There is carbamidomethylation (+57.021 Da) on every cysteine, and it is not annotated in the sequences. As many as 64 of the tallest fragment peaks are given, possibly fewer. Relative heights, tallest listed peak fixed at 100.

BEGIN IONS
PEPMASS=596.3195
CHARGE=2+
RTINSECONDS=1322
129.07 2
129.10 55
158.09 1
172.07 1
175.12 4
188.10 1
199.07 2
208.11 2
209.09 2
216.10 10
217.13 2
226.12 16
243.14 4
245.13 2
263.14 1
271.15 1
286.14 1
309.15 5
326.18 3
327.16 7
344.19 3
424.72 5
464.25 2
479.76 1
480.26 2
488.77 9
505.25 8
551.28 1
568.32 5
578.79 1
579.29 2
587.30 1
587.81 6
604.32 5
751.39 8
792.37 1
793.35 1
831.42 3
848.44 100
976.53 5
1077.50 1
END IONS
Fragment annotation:
y1-NH3: 158.09
y1: 175.12
a2: 188.10
b2-NH3: 199.07
b2: 216.10
int(PF-CO): 217.13
int(NK): 243.14
int(PF): 245.13
b3-H2O: 326.18
b3-NH3: 327.16
b3: 344.19
y7++: 424.72
y8-NH3++: 480.26
y8++: 488.77
y4: 505.25
y5-NH3: 587.30
precursor-NH3++: 587.81
y5: 604.32
y6: 751.39
y7-NH3: 831.42
y7: 848.44
y8: 976.53
Call: TNKPFVGCIR
Confidence: 99%
Not ruled out: none
Mods: only the fixed ones
Calculated mass: 1190.6230 Da
Bonds covered: 6 of 9
Observed mass: 1190.624 Da
Residues the ladder does not order: T1-N2, G7-I9

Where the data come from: Sample: Caenorhabditis elegans. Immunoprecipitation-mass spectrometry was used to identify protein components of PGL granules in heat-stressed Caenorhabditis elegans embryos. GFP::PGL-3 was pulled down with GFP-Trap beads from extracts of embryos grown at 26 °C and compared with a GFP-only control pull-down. The sample: material: embryos; treatment: heat stress (26 °C); extract: GFP-Trap immunoprecipitation. Proteins were digested with trypsin. Acquired on Orbitrap Exploris 480 with HCD.